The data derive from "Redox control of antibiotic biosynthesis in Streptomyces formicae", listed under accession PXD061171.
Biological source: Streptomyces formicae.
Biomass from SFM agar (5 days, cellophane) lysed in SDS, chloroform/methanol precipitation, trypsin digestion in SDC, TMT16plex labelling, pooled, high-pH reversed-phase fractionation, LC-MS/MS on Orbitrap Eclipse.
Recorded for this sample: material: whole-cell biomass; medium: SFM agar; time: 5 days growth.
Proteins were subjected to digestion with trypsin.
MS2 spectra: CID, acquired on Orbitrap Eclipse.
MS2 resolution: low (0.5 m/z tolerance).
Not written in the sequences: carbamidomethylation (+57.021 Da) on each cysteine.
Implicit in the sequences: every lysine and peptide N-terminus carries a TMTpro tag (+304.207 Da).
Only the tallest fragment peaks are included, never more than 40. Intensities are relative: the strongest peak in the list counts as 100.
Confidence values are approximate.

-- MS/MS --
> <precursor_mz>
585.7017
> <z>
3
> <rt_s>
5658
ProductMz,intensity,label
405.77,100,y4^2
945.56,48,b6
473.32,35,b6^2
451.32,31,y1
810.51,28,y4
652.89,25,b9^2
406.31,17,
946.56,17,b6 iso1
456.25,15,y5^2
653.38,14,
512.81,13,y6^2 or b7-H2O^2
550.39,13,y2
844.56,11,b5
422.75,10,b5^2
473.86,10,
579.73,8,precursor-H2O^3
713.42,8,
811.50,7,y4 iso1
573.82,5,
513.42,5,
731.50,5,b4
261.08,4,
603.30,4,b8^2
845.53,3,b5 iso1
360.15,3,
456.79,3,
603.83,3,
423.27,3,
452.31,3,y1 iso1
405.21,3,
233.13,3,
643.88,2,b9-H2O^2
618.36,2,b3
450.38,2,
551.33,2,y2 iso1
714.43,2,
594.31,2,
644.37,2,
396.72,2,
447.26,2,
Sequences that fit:
  VVDLLTPYVK	confident, 99%
PTMs: only the fixed ones; Molecular formula: C71[13C]14H141N13[15N]4O21; Calculated mass: 1754.0839 Da; Precursor error: -0.4 ppm; Matched intensity: 81%; Bond coverage: 6 of 9; Protein's organism: Streptomyces formicae; Measured neutral mass: 1754.083 Da